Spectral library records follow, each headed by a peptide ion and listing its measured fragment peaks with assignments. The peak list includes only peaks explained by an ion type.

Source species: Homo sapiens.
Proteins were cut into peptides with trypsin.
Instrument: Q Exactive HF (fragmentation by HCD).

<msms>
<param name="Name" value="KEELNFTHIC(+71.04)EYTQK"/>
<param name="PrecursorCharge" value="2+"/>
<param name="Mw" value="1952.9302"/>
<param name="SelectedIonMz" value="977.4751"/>
<m_z>230.113 240.134 257.161 258.144 275.171 376.218 387.188 539.282 597.287 614.316 668.324 708.341 761.387 831.382 840.391 842.370 848.904 904.919 955.457 968.467 968.965 999.491 1092.516 1112.575 1193.560 1340.626 1415.663 1454.665</m_z>
<i>0.214 0.407 0.286 0.660 0.284 0.564 0.253 0.554 0.318 0.272 0.252 0.224 0.268 0.404 0.244 1.000 0.274 0.338 0.579 0.335 0.636 0.495 0.551 0.595 0.622 0.355 0.323 0.390</i>
<annotation>"int(TQ)" "b2-H2O" "y2-H2O" "b2" "y2" "y3" "b3" "y4" "y9++" "b5" "y5" "b11++" "b6" "b13-H2O++" "b13++" "y6" "y13++" "y14-NH3++" "y7" "precursor-H2O++" "precursor-NH3++" "b8" "y8" "b9" "y9" "y10" "b11" "y11"</annotation>
</msms>
ID confidence: fairly high